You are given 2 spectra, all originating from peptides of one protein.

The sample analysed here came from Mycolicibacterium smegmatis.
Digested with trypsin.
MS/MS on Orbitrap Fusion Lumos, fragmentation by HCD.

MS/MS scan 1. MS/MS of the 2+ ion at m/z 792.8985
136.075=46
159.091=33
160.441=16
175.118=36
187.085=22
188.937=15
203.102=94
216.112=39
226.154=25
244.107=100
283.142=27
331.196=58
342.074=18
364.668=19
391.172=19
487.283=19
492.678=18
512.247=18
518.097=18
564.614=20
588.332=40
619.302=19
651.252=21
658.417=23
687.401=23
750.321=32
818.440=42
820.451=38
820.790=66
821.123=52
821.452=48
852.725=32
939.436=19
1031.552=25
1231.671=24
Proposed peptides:
- GWFYNVMVTGVKPS (0.99)
What each peak is:
244.107  b2
203.102  y2
331.196  y3
136.075  Y immonium
818.440  y8
588.332  y6
216.112  a2
159.091  W immonium
750.321  b6-NH3
226.154  int(KP)
1031.552  y10
687.401  y7
651.252  b5-NH3
487.283  y5
391.172  b3

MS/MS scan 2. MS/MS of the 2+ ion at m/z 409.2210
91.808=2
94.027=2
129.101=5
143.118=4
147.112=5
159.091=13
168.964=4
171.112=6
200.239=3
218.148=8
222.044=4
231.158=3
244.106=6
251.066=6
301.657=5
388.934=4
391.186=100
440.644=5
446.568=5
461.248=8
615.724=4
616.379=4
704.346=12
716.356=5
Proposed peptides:
- LGWGWAK (0.99)
What each peak is:
159.091  W immonium
704.346  y6
218.148  y2
461.248  y4
171.112  b2
147.112  y1
129.101  y1-H2O
143.118  a2

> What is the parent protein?
Methyltransferase, UbiE/COQ5 family protein (MSMEG_1049, A0QRA8).

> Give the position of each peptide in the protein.
LGWGWAK (283-289), GWFYNVMVTGVKPS (313-326).

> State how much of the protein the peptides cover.
Of the 326 residues in the protein, the peptides cover 21, or 6%.